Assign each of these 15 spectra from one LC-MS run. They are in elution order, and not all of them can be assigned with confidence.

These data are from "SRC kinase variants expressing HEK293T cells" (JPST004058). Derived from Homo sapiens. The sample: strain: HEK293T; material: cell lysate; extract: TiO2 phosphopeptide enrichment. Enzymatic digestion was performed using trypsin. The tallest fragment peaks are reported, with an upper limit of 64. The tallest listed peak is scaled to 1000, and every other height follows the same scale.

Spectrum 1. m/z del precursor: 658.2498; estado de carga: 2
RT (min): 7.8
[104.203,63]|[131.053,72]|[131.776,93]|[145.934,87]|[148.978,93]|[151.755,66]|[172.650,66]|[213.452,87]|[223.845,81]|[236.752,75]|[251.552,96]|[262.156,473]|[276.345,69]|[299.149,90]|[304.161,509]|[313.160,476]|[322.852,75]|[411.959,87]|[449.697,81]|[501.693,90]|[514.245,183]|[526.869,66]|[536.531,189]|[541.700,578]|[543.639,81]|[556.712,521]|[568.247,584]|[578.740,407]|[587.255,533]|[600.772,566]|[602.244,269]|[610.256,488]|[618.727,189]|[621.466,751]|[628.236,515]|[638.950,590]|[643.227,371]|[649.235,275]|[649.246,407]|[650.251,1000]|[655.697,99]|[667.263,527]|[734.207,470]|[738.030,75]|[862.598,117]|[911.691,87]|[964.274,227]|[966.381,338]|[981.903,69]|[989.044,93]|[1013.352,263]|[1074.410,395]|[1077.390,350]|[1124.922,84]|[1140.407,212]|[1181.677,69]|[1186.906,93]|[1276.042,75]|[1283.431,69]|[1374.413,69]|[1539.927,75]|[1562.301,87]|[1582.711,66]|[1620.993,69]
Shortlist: {"HTANY(+79.97)DTEER": 0.60}
Peak assignments: 304.161 = y(2); 649.246 = parent-H2O^2+; 1077.390 = y(8)

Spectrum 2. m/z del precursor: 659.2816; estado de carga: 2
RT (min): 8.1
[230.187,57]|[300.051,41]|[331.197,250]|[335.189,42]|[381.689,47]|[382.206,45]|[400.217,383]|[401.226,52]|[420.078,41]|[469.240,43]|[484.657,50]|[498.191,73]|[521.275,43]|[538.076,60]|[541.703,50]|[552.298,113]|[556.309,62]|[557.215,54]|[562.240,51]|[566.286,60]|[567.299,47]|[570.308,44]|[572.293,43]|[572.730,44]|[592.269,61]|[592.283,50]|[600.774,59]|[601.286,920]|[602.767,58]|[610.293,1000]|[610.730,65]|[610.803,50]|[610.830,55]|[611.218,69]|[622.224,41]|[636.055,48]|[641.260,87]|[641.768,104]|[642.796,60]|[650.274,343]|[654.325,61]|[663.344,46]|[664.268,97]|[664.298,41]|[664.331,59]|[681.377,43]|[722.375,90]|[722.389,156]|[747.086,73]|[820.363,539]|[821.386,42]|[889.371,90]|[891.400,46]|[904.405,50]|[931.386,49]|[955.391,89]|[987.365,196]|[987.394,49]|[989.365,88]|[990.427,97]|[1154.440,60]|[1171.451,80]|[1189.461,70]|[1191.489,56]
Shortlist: {"KTST(+79.97)PS(+79.97)PQPSK": 0.80, "KTS(+79.97)TPS(+79.97)PQPSK": 0.15, "KT(+79.97)STPS(+79.97)PQPSK": 0.05}
Peak assignments (first sequence): 331.197 = y(3); 400.217 = b(4)-H3PO4; 498.191 = b(4); 556.309 = y(5); 610.293 = parent-H3PO4^2+; 650.274 = parent-H2O^2+; 664.268 = b(6)-H3PO4; 722.389 = y(7)-H3PO4; 820.363 = y(7); 889.371 = b(8)-H3PO4; 987.365 = b(8); 990.427 = y(9)-H3PO4; 1171.451 = b(10); 1189.461 = y(10)

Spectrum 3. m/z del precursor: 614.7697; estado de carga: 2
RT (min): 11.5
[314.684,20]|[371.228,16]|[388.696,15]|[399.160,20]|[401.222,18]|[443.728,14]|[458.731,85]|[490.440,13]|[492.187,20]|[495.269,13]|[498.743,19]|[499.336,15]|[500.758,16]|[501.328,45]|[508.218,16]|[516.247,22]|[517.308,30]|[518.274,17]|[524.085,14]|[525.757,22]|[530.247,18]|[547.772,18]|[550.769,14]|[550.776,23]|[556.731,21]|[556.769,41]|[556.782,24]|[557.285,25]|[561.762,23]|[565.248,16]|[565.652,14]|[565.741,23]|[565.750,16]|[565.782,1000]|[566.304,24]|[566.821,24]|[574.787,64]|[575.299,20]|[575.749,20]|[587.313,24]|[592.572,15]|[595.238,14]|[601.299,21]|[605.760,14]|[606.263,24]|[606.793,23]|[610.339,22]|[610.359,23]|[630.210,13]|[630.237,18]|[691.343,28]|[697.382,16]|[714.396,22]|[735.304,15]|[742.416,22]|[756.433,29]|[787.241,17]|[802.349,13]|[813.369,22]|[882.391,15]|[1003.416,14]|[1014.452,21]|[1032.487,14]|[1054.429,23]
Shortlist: {"VDDSSGS(+79.97)IGRR": 0.65, "VDDSS(+79.97)GSIGRR": 0.25, "VDDS(+79.97)SGSIGRR": 0.10}
Peak assignments (first sequence): 401.222 = y(8)-H3PO4^2+; 458.731 = y(9)-H3PO4^2+; 501.328 = y(4); 516.247 = y(10)-H3PO4^2+; 556.731 = y(10)-NH3^2+; 565.782 = parent-H3PO4^2+; 605.760 = parent-H2O^2+; 606.263 = parent-NH3^2+; 630.237 = b(7)-H3PO4; 714.396 = y(7)-H3PO4; 882.391 = y(8)-NH3; 1014.452 = y(9); 1054.429 = b(10)

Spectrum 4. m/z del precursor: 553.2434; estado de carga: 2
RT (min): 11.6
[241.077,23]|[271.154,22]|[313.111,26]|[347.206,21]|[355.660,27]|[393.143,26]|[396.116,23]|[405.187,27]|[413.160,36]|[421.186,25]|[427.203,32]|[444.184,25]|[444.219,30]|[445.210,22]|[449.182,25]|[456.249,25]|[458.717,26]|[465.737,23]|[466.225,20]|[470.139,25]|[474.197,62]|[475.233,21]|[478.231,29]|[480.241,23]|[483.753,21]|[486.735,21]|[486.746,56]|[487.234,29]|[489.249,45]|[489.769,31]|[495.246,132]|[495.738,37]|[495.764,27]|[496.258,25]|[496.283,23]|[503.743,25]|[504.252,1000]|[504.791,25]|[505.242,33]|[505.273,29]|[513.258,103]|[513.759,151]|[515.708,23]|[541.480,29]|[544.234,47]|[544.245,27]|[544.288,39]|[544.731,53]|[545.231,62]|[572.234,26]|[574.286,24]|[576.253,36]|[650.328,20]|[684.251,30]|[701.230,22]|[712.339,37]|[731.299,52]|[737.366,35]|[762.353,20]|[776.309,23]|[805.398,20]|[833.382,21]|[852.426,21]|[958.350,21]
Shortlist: {"RNSSFS(+79.97)TAR": 0.70, "RNSS(+79.97)FSTAR": 0.20, "RNS(+79.97)SFSTAR": 0.05, "RNSSFST(+79.97)AR": 0.05}
Peak assignments (first sequence): 271.154 = b(2); 347.206 = y(3); 427.203 = b(4)-H2O; 445.210 = b(4); 504.252 = parent-H3PO4^2+; 544.234 = parent-H2O^2+; 544.731 = parent-NH3^2+; 545.231 = parent-NH3^2+ isotope; 650.328 = y(6)-H3PO4; 737.366 = y(7)-H3PO4; 762.353 = b(7)-H3PO4; 833.382 = b(8)-H3PO4

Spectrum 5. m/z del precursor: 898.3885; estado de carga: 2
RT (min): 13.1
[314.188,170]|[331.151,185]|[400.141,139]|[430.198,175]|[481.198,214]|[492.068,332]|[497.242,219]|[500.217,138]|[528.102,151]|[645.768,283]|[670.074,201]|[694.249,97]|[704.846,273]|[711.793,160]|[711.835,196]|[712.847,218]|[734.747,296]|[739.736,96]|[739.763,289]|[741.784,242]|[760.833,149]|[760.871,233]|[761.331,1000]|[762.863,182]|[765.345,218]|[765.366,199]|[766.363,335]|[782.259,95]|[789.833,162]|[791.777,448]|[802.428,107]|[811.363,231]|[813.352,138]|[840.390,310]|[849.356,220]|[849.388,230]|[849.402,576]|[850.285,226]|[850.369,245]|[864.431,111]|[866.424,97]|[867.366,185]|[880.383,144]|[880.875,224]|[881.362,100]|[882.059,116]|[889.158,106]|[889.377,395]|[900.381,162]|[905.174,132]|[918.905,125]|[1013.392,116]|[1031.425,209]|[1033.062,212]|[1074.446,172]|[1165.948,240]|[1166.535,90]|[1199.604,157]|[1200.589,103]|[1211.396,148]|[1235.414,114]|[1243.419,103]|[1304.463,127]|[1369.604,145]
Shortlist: {"SSTPGS(+79.97)PTHVSSGSNASR": 0.75, "SSTPGSPT(+79.97)HVSSGSNASR": 0.10}
Peak assignments (first sequence): 430.198 = b(5); 694.249 = b(7); 711.835 = y(15)-H3PO4^2+; 760.833 = y(15)^2+; 765.345 = y(8); 811.363 = y(16)^2+; 849.402 = parent-H3PO4^2+; 864.431 = y(9); 889.377 = parent-H2O^2+; 1013.392 = b(10)-H2O; 1031.425 = b(10); 1199.604 = y(12)

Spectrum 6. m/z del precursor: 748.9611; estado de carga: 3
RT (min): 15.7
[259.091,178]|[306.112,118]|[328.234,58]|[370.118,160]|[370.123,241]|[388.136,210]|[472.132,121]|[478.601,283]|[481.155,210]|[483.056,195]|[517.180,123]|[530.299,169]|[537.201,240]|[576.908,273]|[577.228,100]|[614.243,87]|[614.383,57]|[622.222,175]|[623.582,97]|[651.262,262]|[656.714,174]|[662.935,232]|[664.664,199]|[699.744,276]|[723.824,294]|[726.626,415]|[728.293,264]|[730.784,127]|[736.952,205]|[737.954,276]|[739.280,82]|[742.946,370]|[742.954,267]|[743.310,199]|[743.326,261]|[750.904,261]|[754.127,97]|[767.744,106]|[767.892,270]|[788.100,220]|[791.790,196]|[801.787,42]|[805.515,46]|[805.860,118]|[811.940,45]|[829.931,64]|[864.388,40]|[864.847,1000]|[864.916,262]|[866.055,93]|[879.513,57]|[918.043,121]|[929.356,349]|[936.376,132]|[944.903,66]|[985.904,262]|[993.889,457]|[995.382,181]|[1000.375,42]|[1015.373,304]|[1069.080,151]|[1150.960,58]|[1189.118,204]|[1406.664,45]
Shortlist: {"EEEEPM(+15.99)DTSSVTHTEHY(+79.97)K": 0.50, "EEEEPM(+15.99)DTSSVTHT(+79.97)EHYK": 0.05}
Peak assignments (first sequence): 259.091 = b(2); 370.123 = b(3)-H2O; 388.136 = b(3); 517.180 = b(4); 739.280 = y(5)-H2O; 742.954 = parent-H2O^3+; 864.847 = y(14)^2+; 929.356 = y(15)^2+; 993.889 = y(16)^2+; 995.382 = y(7); 1000.375 = b(9)-CH4SO

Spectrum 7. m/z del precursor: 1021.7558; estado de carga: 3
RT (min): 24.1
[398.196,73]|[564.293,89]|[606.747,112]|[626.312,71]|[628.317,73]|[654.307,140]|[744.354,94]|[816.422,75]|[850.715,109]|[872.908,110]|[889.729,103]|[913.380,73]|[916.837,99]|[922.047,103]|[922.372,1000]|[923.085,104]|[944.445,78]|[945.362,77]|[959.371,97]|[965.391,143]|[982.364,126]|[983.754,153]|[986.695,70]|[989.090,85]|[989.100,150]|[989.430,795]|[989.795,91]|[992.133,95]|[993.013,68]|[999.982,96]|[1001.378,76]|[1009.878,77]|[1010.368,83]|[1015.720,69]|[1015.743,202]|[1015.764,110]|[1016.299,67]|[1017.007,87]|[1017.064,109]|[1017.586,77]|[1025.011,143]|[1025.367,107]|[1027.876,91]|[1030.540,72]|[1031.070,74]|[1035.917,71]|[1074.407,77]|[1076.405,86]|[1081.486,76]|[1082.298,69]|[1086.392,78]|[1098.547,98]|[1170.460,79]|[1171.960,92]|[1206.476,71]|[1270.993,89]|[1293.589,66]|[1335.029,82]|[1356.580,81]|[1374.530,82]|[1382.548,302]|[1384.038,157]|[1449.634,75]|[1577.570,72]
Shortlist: no confident match

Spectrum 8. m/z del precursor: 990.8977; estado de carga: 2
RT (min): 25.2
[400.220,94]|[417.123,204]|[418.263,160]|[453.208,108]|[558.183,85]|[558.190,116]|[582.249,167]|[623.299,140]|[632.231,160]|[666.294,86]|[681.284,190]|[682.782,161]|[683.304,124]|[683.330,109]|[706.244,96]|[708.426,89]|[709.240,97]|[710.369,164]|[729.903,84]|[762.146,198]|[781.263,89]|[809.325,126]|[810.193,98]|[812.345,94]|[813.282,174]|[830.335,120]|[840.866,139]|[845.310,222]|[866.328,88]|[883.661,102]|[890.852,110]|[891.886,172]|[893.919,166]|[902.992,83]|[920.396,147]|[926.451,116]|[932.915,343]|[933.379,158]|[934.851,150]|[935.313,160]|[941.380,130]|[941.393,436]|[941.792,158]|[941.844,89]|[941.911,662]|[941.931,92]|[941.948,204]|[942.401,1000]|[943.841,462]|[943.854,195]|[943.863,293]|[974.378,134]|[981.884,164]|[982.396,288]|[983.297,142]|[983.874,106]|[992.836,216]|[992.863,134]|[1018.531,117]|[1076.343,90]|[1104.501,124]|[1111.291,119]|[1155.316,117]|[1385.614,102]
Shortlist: {"TTKS(+79.97)PS(+79.97)DSGYSYETIGK": 0.40, "TTKS(+79.97)PSDS(+79.97)GYSYETIGK": 0.30, "TTKS(+79.97)PSDSGYS(+79.97)YETIGK": 0.15}
Peak assignments (first sequence): 400.220 = b(4)-H3PO4; 418.263 = y(4); 709.240 = b(12)-NH3^2+; 710.369 = y(6); 840.866 = y(15)-H3PO4^2+; 866.328 = b(8)-H3PO4; 941.911 = parent-H3PO4^2+; 981.884 = parent-H2O^2+; 982.396 = parent-NH3^2+; 1104.501 = y(10); 1385.614 = y(13)-H3PO4

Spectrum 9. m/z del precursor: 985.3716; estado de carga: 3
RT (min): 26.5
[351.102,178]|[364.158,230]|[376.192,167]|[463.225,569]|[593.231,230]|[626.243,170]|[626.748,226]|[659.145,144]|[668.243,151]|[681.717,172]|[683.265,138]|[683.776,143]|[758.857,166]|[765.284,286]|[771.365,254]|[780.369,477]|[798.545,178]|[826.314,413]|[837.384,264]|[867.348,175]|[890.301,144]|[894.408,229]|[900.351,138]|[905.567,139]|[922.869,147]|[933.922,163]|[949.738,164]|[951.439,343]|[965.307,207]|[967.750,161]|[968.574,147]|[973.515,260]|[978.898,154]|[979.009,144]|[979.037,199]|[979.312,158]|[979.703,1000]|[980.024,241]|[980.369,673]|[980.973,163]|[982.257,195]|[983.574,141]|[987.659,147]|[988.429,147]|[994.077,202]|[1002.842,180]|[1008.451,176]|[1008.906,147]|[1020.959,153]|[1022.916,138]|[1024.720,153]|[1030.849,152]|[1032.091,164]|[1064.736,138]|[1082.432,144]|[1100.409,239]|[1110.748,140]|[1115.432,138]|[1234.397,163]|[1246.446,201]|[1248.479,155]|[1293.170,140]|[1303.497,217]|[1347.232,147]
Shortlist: {"GGGGYGGSGDGYNGFGNDGGY(+79.97)GGGGPGYSGGSR": 0.85}
Peak assignments: 376.192 = y(4); 463.225 = y(5); 593.231 = b(8); 626.243 = y(13)^2+; 626.748 = y(13)^2+ isotope; 683.265 = y(15)^2+; 765.284 = b(10); 780.369 = y(8); 826.314 = y(18)^2+; 837.384 = y(9); 894.408 = y(10); 951.439 = y(11); 979.703 = parent-NH3^3+; 1008.451 = y(12); 1303.497 = b(15)

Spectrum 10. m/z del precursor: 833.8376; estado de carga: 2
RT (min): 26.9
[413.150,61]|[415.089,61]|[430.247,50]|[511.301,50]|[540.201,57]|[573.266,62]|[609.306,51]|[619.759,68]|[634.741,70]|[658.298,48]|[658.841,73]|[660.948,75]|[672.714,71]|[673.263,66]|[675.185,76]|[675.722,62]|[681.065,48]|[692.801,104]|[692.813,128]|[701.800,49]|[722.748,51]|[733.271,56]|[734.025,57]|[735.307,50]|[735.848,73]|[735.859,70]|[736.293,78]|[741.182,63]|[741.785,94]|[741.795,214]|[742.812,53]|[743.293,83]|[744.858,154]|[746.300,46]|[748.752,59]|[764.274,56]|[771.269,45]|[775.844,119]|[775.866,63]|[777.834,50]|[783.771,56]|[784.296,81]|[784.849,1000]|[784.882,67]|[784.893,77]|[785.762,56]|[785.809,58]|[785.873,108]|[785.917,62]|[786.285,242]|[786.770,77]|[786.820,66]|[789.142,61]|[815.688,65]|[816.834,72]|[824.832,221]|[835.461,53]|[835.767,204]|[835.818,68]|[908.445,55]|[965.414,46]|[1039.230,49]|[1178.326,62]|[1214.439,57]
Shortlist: {"SPS(+79.97)RSSWLS(+79.97)TEGGR": 0.15, "SPS(+79.97)RS(+79.97)SWLSTEGGR": 0.10, "SPS(+79.97)RSS(+79.97)WLSTEGGR": 0.05, "SPS(+79.97)RSSWLST(+79.97)EGGR": 0.05}
Peak assignments (first sequence): 609.306 = y(11)-H3PO4^2+; 658.298 = y(11)^2+; 692.801 = y(12)-H3PO4^2+; 733.271 = y(12)-NH3^2+; 741.795 = y(12)^2+; 784.849 = parent-H3PO4^2+; 824.832 = parent-H2O^2+

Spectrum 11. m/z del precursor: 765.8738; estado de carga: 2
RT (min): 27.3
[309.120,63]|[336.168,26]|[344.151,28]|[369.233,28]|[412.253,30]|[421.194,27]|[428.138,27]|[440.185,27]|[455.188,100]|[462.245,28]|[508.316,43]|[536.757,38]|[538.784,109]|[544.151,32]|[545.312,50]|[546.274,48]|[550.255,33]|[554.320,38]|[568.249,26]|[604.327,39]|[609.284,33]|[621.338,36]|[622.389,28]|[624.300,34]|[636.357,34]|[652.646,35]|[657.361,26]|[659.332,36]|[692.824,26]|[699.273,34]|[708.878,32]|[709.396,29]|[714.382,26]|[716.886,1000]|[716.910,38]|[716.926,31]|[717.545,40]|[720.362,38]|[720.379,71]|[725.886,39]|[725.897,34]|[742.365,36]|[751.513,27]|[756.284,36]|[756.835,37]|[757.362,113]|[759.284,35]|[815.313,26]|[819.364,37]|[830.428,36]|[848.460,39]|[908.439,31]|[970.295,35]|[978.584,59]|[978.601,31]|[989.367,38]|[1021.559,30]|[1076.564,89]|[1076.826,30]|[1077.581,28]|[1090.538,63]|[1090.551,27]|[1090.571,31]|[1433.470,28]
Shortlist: {"(-17.03)-QSQQPMKPIS(+79.97)PVK": 0.99}
Peak assignments: 309.120 = b(3)-H2O; 412.253 = y(4)-H3PO4; 455.188 = b(4); 538.784 = y(9)^2+; 622.389 = y(6)-H3PO4; 692.824 = b(12)^2+; 716.886 = parent-H3PO4^2+; 720.362 = y(6); 757.362 = parent-NH3^2+; 848.460 = y(7); 908.439 = b(8); 978.584 = y(9)-H3PO4; 1076.564 = y(9); 1090.538 = b(10)-H3PO4

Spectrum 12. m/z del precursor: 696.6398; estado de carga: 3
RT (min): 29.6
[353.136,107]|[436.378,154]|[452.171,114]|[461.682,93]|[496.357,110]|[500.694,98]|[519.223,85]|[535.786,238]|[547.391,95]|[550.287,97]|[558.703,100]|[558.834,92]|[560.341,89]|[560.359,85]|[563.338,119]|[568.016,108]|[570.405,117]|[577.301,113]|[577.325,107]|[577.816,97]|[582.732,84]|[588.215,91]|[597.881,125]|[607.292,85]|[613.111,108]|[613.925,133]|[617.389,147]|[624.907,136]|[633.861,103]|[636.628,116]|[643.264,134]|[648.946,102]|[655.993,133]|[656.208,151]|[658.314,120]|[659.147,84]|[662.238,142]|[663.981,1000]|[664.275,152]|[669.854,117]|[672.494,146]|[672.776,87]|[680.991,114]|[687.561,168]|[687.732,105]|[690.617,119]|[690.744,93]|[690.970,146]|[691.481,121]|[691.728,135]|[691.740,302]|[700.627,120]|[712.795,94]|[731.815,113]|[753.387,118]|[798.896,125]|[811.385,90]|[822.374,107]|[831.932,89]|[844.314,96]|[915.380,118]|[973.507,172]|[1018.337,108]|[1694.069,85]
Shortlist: {"SGRS(+79.97)PTGNT(+79.97)PPVIDSVSEK": 0.20, "S(+79.97)GRS(+79.97)PTGNTPPVIDSVSEK": 0.20, "S(+79.97)GRSPTGNT(+79.97)PPVIDSVSEK": 0.10}
Peak assignments (first sequence): 353.136 = b(7)-H2O^2+; 535.786 = y(10)^2+; 577.301 = y(11)-H3PO4^2+; 663.981 = parent-H3PO4^3+; 690.970 = parent-NH3^3+; 712.795 = b(13)^2+; 973.507 = y(9); 1018.337 = b(9)

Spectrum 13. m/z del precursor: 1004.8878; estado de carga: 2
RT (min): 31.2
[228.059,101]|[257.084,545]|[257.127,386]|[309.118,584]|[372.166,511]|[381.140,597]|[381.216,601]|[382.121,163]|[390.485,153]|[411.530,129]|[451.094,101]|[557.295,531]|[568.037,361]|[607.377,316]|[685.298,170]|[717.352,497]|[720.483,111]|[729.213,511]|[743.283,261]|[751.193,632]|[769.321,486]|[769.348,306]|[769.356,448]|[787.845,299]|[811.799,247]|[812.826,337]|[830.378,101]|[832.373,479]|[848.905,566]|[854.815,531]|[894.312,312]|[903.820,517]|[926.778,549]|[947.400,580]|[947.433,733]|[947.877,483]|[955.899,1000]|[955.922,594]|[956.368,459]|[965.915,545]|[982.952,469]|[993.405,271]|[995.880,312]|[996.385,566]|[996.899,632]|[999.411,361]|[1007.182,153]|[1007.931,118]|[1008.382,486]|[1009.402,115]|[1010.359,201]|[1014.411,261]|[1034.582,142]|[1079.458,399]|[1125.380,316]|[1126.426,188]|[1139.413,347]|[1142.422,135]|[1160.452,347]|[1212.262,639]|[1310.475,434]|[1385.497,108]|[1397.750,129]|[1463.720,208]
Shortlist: {"WNS(+79.97)PAEEGSSDC(+57.02)EVFSK": 0.50, "WNSPAEEGS(+79.97)SDC(+57.02)EVFSK": 0.25, "WNSPAEEGSS(+79.97)DC(+57.02)EVFSK": 0.10}
Peak assignments (first sequence): 381.216 = y(3); 451.094 = b(3)-NH3; 769.356 = y(6); 854.815 = y(15)^2+; 894.312 = b(7); 955.899 = parent-H3PO4^2+; 995.880 = parent-H2O^2+; 996.385 = parent-NH3^2+; 1125.380 = b(10); 1142.422 = b(11)-H3PO4

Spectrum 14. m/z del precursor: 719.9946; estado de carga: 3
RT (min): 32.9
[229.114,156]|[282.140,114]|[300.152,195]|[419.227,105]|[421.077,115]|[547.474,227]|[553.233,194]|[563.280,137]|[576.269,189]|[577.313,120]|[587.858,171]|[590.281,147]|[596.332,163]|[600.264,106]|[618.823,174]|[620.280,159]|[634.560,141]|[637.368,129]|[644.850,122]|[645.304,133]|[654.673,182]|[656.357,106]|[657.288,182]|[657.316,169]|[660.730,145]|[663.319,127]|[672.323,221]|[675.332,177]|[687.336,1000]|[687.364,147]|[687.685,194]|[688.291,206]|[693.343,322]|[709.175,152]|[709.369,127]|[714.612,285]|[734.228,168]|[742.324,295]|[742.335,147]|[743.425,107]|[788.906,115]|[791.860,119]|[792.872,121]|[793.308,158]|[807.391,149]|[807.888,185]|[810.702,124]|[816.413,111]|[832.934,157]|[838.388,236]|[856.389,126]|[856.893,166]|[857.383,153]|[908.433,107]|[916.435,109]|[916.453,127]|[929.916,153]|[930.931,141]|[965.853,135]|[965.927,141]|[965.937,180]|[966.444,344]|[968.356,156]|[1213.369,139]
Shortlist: {"DLAFEVPERGS(+79.97)RPAS(+79.97)PAAK": 0.90}
Peak assignments: 229.114 = b(2); 282.140 = b(3)-H2O; 300.152 = b(3); 553.233 = y(5); 576.269 = b(5); 620.280 = y(11)-H2O^2+; 657.316 = b(6)-H2O; 675.332 = b(6); 687.336 = parent-H3PO4^3+; 693.343 = y(13)-H3PO4^2+; 742.324 = y(13)^2+; 791.860 = y(14)^2+; 807.391 = y(15)-H3PO4^2+; 807.888 = y(15)-H3PO4^2+ isotope; 856.389 = y(15)^2+; 856.893 = y(15)^2+ isotope; 916.453 = y(17)-H3PO4^2+; 929.916 = y(16)^2+

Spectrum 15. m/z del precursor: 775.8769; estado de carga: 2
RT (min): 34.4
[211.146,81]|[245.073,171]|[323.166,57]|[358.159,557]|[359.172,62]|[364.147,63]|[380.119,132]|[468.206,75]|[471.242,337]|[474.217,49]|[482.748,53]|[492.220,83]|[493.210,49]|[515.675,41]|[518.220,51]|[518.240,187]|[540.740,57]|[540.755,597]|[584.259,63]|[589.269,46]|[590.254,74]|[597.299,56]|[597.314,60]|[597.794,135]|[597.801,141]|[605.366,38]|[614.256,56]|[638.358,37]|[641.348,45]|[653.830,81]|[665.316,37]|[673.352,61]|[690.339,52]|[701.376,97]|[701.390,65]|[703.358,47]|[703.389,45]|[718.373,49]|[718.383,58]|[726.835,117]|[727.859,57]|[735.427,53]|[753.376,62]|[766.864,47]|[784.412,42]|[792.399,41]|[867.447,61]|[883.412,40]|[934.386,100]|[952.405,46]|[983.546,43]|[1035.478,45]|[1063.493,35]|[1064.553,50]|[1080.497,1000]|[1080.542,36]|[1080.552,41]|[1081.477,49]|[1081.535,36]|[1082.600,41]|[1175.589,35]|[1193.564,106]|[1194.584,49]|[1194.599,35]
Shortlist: {"DEILPTT(+79.97)PISEQK": 0.90, "DEILPT(+79.97)TPISEQK": 0.05}
Peak assignments (first sequence): 245.073 = b(2); 358.159 = b(3); 380.119 = internal-PTT(+79.97); 471.242 = b(4); 474.217 = y(4)-NH3; 492.220 = y(8)^2+; 540.755 = y(9)^2+; 590.254 = internal-PTT(+79.97)PI; 597.299 = y(10)^2+; 653.830 = y(11)^2+; 701.376 = y(6); 766.864 = parent-H2O^2+; 784.412 = y(7)-H3PO4; 1080.497 = y(9); 1175.589 = y(10)-H2O; 1193.564 = y(10)